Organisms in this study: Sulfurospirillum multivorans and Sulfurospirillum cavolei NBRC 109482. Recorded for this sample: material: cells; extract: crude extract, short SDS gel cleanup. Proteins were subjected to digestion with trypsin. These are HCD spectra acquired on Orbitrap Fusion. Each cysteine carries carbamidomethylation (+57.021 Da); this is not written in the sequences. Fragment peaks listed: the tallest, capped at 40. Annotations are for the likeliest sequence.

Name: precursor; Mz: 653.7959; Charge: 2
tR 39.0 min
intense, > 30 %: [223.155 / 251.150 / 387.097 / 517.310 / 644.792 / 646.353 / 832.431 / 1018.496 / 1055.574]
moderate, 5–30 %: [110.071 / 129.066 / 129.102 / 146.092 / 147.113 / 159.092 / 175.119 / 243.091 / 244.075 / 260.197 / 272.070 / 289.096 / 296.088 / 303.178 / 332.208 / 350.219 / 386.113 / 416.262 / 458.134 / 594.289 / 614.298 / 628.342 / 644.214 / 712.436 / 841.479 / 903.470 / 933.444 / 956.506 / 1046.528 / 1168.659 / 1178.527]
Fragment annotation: {"y1": 175.119, "y2": 303.178, "y3": 416.262, "y4": 517.310, "y5": 646.353, "y6": 832.431, "y7": 903.470, "y8": 1018.496, "y9": 1178.527, "b2": 289.096, "y5-H2O": 628.342, "b2-NH3": 272.070, "b3-H2O": 386.113, "b3-NH3": 387.097, "b4-NH3": 458.134, "b5-NH3": 644.214, "parent-H2O++": 644.792, "immonium W": 159.092}
Suggested sequence: QCDAWETIQR
Confidence: near certain
Competing matches: n/a
Chemical formula: C54H83N17O19S
Matched intensity: 61%
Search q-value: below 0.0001
Order not fixed by the main ion series: none
Likely co-fragmented peptide: HLVDEPQNLIK (2+), giving y1 147.113, b2 251.150, y2 260.197, b3 350.219, b5 594.289, y6 712.436, y7 841.479, b8 933.444, y8 956.506, b9 1046.528, y9 1055.574, y10 1168.659